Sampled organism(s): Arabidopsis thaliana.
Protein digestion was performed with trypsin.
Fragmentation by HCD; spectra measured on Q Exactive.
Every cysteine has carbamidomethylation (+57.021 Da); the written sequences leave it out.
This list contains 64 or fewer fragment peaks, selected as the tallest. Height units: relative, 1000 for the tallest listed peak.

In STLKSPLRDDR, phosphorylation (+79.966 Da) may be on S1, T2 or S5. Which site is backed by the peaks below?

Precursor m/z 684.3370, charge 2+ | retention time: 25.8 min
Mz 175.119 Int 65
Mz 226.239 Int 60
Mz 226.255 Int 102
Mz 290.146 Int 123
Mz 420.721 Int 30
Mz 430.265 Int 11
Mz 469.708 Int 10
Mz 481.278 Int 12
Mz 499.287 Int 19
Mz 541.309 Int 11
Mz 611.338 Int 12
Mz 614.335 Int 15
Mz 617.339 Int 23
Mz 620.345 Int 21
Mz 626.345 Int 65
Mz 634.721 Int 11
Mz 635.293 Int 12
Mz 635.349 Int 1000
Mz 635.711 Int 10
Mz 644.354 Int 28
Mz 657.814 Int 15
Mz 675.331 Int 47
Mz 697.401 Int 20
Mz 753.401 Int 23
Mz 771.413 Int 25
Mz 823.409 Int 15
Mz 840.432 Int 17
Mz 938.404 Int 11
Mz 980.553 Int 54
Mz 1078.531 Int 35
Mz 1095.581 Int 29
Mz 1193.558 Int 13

The peptide is STLKS(ph)PLRDDR, with the modification on S5. For b4 at 430.265, y7^2 at 469.708 and y7 at 938.404, S5 gives a match and placement on T2 gives none. When tested against b4 at 430.265, y7^2 at 469.708 and y7 at 938.404, the placement at S5 holds and the placement at S1 does not.

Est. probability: 99%
Assigned peaks: 175.12 is y1 | 290.15 is y2 | 420.72 is y7-H3PO4^2 | 430.27 is b4 | 469.71 is y7^2 | 499.29 is b5-H3PO4 | 541.31 is y9-H3PO4^2 | 635.35 is p-H3PO4^2 | 675.33 is p-H2O^2 | 753.40 is y6-H2O | 771.41 is y6 | 840.43 is y7-H3PO4 | 938.40 is y7 | 980.55 is b9-H3PO4 | 1078.53 is b9 | 1095.58 is b10-H3PO4 | 1193.56 is b10